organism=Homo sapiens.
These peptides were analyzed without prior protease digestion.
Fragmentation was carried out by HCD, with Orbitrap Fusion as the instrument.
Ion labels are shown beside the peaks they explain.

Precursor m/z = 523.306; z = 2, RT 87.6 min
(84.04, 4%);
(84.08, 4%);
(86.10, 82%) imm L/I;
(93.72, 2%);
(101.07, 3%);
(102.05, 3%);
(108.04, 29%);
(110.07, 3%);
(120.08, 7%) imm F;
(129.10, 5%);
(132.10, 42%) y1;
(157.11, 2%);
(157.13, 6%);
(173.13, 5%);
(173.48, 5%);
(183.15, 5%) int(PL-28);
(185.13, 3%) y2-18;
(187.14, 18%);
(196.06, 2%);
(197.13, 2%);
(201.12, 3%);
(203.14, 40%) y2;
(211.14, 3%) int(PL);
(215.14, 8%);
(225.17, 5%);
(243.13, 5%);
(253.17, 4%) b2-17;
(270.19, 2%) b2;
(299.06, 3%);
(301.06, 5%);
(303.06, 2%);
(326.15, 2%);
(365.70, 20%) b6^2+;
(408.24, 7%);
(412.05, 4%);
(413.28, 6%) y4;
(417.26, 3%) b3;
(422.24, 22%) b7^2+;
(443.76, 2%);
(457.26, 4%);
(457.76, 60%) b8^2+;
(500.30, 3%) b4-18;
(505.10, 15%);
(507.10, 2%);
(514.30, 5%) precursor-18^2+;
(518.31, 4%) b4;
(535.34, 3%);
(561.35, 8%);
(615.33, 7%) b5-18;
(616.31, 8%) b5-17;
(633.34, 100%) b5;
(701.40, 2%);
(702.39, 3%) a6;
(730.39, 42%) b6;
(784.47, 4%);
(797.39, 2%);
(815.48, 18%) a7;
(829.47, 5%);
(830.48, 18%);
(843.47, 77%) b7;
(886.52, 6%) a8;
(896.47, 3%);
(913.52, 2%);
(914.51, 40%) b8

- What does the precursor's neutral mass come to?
  First m/z − 1.00728, then × 2: 1044.597 Da.

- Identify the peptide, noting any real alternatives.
  RLFTDPLAL
Match probability: 99%

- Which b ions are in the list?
  b2, b3, b4, b5, b6, b7 and b8.

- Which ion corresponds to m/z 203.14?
  The peak at m/z 203.14 comes from y2, that is, the last 2 residues (AL), charge 1+.